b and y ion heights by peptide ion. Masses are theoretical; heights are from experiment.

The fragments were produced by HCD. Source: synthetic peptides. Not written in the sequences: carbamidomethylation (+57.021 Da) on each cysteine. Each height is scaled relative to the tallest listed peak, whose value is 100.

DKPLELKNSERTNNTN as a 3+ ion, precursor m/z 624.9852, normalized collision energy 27
133.061 16 y1
234.108 6 y2
244.129 20 b2
583.309 3 b5
589.281 2 y10++
645.823 4 y11++
696.393 3 b6
710.345 3 y12++
719.343 2 y6
763.402 3 b13++
766.887 4 y13++
815.413 100 y14++
820.424 11 b14++
824.488 1 b7
848.386 1 y7
870.947 11 b15++
935.418 2 y8
1049.461 3 y9

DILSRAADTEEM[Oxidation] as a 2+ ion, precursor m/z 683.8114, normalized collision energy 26
166.053 100 y1
229.118 82 b2
295.096 45 y2
342.202 27 b3
525.186 18 y4
585.336 18 b5
656.373 18 b6
727.410 45 b7
842.437 36 b8
943.484 27 b9
1025.420 18 y9
1072.527 91 b10
1138.505 18 y10
1201.570 64 b11

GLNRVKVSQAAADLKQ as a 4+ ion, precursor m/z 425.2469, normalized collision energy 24
147.076 6 y1
171.113 6 b2
252.145 3 y4++
275.171 20 y2
287.663 9 y5++
323.182 4 y6++
328.198 11 b9+++
351.877 6 b10+++
375.556 2 b11+++
384.248 2 b7++
388.255 28 y3
427.764 5 b8++
441.257 5 b4
475.272 2 b14+++
491.793 62 b9++
503.282 46 y4
527.312 100 b10++
540.325 19 b5
562.830 26 b11++
574.320 86 y5
598.349 2 b12++
645.357 15 y6
655.862 5 b13++
668.420 4 b6
716.394 2 y7
767.489 3 b7

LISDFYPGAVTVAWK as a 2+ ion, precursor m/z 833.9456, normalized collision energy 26
147.113 2 y1
227.175 18 b2
314.207 4 b3
333.192 4 y2
404.229 6 y3
429.234 8 b4
464.766 5 y9++
503.298 2 y4
546.298 3 y10++
576.303 8 b5
604.345 5 y5
703.414 3 y6
720.862 1 y13++
739.366 11 b6
774.451 1 y7
831.472 5 y8
928.525 100 y9
1091.588 26 y10
1238.657 7 y11
1353.684 5 y12
1440.716 20 y13

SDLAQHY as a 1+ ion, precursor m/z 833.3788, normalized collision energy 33
203.066 2 b2
316.150 32 b3
319.140 100 y2
387.187 22 b4
447.199 7 y3
515.246 11 b5
518.236 11 y4
631.320 12 y5
652.305 20 b6

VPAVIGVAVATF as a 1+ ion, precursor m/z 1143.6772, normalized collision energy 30
166.086 1 y1
197.128 7 b2
267.134 4 y2
268.166 86 b3
338.171 2 y3
367.234 63 b4
480.318 33 b5
537.340 100 b6
636.408 45 b7
707.445 91 b8
806.513 22 b9
877.551 9 b10

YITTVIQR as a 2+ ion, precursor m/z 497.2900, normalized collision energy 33
175.119 7 y1
277.155 10 b2
303.178 3 y2
378.202 1 b3
416.262 12 y3
515.330 10 y4
616.378 19 y5
717.425 100 y6
830.509 7 y7

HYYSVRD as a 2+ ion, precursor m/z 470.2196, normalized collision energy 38
290.146 9 y2
301.130 48 b2
389.214 8 y3
476.246 19 y4
551.225 5 b4
639.310 99 y5
802.373 100 y6

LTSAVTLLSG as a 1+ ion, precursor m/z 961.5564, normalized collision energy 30
215.139 100 b2
276.155 28 y3
302.171 15 b3
373.208 77 b4
472.277 90 b5
573.324 87 b6
686.408 85 b7
799.492 23 b8
886.524 10 b9